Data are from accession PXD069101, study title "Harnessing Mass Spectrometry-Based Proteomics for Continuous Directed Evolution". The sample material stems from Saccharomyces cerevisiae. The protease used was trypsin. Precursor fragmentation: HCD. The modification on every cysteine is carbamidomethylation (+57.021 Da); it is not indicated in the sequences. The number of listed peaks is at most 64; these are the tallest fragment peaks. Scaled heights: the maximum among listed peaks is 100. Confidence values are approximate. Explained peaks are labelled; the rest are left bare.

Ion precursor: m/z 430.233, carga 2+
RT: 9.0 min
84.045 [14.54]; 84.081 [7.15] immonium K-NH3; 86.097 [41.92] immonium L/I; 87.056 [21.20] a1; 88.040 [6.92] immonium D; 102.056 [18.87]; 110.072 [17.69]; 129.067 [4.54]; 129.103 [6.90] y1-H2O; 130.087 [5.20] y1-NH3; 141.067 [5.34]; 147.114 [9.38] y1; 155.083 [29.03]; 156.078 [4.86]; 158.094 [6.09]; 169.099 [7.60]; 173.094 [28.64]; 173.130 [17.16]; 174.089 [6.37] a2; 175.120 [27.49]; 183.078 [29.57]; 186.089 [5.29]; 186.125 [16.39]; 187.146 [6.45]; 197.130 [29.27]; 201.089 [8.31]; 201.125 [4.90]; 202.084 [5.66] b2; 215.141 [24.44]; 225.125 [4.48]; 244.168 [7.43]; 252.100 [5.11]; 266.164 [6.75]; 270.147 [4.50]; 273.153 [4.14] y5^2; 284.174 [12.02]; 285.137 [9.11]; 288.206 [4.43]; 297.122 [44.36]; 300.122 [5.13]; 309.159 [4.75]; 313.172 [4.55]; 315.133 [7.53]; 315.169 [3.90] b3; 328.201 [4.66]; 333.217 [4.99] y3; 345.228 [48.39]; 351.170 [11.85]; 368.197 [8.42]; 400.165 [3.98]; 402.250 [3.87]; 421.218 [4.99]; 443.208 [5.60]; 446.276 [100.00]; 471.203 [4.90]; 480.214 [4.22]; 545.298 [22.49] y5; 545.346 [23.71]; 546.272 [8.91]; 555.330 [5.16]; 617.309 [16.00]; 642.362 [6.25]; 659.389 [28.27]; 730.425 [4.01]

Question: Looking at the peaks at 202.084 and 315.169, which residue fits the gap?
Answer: They sit 113.085 apart, and that matches leucine or isoleucine (L/I) (residue mass 113.084).

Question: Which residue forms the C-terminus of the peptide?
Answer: Lysine (K).

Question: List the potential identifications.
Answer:
1. NSLPDSVK, 95%

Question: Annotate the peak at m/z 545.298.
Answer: m/z 545.298 is due to y5, that is, the last 5 residues (PDSVK), charge 1+.

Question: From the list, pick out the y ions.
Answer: y1, y3 and y5.

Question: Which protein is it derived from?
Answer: Eukaryotic translation initiation factor 6 (TIF6, Q12522), residues 86 to 93.